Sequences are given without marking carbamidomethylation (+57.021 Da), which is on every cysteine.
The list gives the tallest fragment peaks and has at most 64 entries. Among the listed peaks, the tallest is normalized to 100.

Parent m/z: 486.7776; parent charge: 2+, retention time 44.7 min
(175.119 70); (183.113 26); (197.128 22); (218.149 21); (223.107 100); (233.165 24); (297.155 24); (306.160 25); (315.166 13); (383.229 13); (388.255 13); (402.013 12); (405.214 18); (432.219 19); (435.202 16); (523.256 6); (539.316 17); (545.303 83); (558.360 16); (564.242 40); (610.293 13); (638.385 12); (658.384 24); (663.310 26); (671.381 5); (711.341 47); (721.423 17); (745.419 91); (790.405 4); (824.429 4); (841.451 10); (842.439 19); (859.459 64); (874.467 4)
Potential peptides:
* INSILQER | confident
Mods: none; Error: +0.7 ppm; Intensity explained: 46%; Backbone bonds with an ion: 6 of 7; Observed mass: 971.541 Da
Fragment assignments: 175.12 [y1+]; 297.16 [b3-H2O+]; 315.17 [b3+]; 432.22 [y3+]; 545.30 [y4+]; 658.38 [y5+]; 745.42 [y6+]; 841.45 [y7-H2O+]; 842.44 [y7-NH3+]; 859.46 [y7+]

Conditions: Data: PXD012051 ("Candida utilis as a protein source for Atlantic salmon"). Species sampled: Salmo salar. Experimental condition: material: blood plasma. Proteolysis: trypsin. The measurements were made on Q Exactive.